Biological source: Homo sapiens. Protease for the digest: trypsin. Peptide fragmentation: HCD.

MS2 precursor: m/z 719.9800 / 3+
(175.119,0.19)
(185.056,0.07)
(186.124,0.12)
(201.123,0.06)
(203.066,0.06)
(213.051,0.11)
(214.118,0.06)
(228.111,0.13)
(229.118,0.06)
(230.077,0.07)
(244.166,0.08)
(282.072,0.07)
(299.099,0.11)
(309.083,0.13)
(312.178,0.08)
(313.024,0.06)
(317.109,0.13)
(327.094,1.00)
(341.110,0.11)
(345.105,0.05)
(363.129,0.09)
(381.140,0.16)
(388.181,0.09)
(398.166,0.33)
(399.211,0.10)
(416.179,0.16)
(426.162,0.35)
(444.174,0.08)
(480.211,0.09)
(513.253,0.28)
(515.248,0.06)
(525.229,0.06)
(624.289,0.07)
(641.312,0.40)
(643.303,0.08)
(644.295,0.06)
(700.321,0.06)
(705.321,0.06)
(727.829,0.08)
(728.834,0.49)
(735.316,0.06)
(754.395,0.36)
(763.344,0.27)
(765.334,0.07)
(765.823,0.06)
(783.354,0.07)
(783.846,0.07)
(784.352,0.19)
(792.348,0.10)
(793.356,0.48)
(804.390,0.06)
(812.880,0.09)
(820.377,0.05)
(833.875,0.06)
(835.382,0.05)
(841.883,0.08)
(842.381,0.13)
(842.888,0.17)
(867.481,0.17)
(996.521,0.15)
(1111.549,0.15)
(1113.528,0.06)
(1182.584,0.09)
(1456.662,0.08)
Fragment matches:
175.119 y1
312.178 y2
399.211 y3
513.253 y4
641.312 y5
754.395 y6
867.481 y7
996.521 y8
1111.549 y9
1182.584 y10
1456.662 y12
728.834 y12 2+
203.066 b2
317.109 b3
416.179 b4
515.248 b5
644.295 b6
624.289 y5-NH3
185.056 b2-H2O
299.099 b3-H2O
398.166 b4-H2O
388.181 a4
Match: SDNVVEGNC[Carbamidomethyl]ADELLQNSHR picked at isotope +1
Confidence in the match: 65%
Alternative assignments: SDNVVEGN[Deamidated]C[Carbamidomethyl]ADELLQNSHR - 20%
Deamidation and a 13C precursor both add about 1 Da.
Protein: Glutamyl-tRNA(Gln) amidotransferase subunit C, mitochondrial (GATC, O43716) | Position in protein: 91-109 | Measured neutral mass: 2156.918 Da (M+1 peak)